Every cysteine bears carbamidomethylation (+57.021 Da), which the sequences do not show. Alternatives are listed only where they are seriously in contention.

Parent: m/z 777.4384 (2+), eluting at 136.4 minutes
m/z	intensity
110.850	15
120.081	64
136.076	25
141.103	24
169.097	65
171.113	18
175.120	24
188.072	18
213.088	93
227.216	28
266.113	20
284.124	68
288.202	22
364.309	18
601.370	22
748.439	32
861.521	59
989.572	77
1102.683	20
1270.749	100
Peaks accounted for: 120.081 Imm-F | 141.103 int. PA-28 | 169.097 int. PA | 175.120 y1 | 213.088 b2 | 266.113 b3-18 | 284.124 b3 | 288.202 y2 | 601.370 y5 | 748.439 y6 | 861.521 y7 | 989.572 y8 | 1102.683 y9 | 1270.749 y11
Best hit: DPAPALQLFLAEIR
Probability correct: 99%
Modifications: none; Error: +0.6 ppm; Explained intensity: 85%; Protein match: Transcriptional regulator, LysR family (Pden_4367, A1BA87); Position in protein: 275-288

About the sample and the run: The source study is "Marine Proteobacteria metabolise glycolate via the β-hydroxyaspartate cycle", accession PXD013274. Species: Paracoccus denitrificans PD1222. Proteolysis was carried out with trypsin. The instrument used was Q Exactive.